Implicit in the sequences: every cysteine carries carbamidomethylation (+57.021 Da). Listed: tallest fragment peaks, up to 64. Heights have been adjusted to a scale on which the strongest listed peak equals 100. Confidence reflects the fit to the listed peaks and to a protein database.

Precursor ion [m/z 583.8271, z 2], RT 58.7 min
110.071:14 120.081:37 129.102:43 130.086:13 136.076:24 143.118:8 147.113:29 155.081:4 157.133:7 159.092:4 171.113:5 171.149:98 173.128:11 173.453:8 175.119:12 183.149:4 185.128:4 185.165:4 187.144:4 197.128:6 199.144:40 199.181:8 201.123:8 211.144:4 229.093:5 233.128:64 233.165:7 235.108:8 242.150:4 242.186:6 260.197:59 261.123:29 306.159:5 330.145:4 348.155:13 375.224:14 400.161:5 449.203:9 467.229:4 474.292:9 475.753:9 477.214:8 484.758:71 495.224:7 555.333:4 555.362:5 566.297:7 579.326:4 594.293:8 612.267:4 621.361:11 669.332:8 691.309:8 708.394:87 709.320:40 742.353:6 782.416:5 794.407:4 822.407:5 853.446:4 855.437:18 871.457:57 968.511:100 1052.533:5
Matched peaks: 120.081 = imm(F), 129.102 = y1-H2O, 130.086 = y1-NH3, 136.076 = imm(Y), 147.113 = y1, 171.149 = a2, 197.128 = internal VP, 199.144 = b2, 233.128 = internal PY-CO, 235.108 = internal SF, 242.186 = y2-H2O, 260.197 = y2, 261.123 = internal PY, 330.145 = internal PYS-H2O, 348.155 = internal PYS, 375.224 = y3, 449.203 = internal SFVD, 474.292 = y4, 475.753 = y8-H2O²⁺, 484.758 = y8²⁺, 495.224 = internal PYSF, 594.293 = internal PYSFV, 621.361 = y5, 708.394 = y6, 709.320 = internal PYSFVD, 853.446 = y7-H2O, 871.457 = y7, 968.511 = y8
Likeliest peptide: VVPYSFVDLK
Confidence in the match: 99%
Formula: C57H87N11O15; Mass error: +1.1 ppm; Explained intensity: 80%; Cleavages seen: 8 of 9; Source protein: ArsC family protein (SMUL_2795, A0AA86AP13); Location: 24-33; Observed mass: 1165.640 Da

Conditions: Organisms in this study: Sulfurospirillum multivorans and Sulfurospirillum cavolei NBRC 109482. The digesting enzyme was trypsin. For these measurements the instrument was Orbitrap Fusion and fragmentation was done by HCD.